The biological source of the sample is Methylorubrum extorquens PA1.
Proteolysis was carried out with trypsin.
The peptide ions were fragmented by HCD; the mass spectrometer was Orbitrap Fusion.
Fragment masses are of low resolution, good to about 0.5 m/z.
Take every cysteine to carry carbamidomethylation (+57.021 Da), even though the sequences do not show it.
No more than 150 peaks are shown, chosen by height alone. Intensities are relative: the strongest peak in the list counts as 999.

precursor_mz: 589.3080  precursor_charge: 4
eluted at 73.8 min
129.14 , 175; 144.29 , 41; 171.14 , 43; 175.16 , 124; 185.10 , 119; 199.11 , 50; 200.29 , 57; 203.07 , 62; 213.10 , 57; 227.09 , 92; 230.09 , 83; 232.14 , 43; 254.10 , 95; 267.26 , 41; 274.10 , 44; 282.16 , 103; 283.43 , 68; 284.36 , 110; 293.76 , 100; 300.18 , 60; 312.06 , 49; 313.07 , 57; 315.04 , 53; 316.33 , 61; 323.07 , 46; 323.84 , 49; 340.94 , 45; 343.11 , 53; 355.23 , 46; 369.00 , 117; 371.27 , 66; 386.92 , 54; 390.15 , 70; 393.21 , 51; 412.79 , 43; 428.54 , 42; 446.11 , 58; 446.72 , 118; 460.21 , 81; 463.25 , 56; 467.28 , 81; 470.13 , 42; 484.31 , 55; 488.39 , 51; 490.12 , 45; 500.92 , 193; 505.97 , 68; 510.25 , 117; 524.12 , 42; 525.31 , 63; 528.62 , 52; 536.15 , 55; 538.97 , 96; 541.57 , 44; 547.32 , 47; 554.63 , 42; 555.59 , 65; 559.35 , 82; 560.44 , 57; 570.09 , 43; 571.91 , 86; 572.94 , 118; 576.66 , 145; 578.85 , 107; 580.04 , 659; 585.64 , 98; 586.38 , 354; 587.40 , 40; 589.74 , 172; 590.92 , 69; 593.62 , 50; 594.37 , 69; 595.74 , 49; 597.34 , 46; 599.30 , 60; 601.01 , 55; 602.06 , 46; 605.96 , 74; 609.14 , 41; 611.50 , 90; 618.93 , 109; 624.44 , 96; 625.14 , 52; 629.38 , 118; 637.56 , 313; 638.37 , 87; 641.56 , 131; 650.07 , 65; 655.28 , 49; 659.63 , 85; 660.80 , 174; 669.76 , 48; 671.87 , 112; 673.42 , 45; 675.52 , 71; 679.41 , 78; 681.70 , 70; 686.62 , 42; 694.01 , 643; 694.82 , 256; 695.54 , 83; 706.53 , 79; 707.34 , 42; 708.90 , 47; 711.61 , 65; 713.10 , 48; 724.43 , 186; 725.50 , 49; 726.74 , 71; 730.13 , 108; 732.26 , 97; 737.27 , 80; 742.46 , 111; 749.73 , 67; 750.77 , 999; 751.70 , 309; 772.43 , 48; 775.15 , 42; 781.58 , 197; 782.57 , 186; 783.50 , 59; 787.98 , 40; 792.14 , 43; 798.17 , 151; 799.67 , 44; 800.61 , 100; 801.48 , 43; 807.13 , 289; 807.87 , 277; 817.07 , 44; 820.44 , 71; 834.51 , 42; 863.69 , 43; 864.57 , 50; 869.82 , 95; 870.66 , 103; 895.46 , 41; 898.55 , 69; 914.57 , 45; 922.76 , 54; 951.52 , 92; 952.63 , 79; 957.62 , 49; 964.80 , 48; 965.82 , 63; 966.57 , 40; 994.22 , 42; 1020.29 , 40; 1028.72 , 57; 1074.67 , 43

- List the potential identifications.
  QGLADGSLLLIDVREDHEFAR
Posterior probability: 99%
Also possible: none

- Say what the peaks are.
  175.16 y1
282.16 b3-NH3
393.21 y3
467.28 b5-H2O
500.92 y12^3
580.04 y9^2
629.38 b7
637.56 y10^2
694.01 y11^2
724.43 b8-H2O
725.50 b8-H2O+i
742.46 b8
750.77 y12^2
807.13 y13^2

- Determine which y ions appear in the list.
  y1, y3, y9, y10, y11, y12 and y13.

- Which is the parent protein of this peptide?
  Sulfurtransferase (KEC54_25895, A0AAX3WDZ6), residues 13 to 33 (other genes whose proteins hold it: 1).